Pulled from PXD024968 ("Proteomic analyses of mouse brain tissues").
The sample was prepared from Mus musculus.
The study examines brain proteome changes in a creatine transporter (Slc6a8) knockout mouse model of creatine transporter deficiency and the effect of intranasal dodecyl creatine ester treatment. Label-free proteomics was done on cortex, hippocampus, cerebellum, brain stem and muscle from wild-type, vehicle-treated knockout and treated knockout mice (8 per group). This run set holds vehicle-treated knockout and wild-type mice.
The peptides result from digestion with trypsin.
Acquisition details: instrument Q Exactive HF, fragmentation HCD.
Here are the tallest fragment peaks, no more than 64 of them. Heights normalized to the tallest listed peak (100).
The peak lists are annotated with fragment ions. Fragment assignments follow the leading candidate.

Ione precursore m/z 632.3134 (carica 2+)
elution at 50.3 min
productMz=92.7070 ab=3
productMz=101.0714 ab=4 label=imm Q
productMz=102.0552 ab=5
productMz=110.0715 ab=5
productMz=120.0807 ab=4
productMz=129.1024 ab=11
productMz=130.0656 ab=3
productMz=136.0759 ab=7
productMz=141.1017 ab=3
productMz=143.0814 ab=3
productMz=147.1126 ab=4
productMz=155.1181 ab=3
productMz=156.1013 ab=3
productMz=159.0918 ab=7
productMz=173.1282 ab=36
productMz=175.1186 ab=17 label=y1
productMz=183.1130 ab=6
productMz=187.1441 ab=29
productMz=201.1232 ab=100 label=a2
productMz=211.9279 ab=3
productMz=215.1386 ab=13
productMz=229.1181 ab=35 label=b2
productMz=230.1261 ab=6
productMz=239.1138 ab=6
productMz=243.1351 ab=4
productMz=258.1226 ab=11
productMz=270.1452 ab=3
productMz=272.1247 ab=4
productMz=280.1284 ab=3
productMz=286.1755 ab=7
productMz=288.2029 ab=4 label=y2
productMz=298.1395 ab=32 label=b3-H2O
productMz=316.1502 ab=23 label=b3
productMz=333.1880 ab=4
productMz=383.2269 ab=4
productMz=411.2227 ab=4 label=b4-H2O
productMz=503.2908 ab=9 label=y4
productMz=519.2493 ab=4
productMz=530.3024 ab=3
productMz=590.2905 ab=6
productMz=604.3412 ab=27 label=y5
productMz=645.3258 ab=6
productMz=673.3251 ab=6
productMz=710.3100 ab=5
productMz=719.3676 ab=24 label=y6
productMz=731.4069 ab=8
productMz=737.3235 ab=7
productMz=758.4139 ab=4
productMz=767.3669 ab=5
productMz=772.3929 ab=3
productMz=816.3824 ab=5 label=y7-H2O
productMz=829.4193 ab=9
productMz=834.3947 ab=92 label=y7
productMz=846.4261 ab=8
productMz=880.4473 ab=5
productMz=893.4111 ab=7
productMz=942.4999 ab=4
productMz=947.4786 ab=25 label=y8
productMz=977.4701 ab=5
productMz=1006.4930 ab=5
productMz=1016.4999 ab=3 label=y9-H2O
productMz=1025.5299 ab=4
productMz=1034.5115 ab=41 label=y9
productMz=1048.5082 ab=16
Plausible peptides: {"DLSIDDTSQIR as its M+1 isotope": "90%"}
Molecular formula: C51H87N15O22; Calculated monoisotopic mass: 1261.6150 Da; Matched intensity: 58%; Neutral mass: 1262.612 Da (M+1 peak)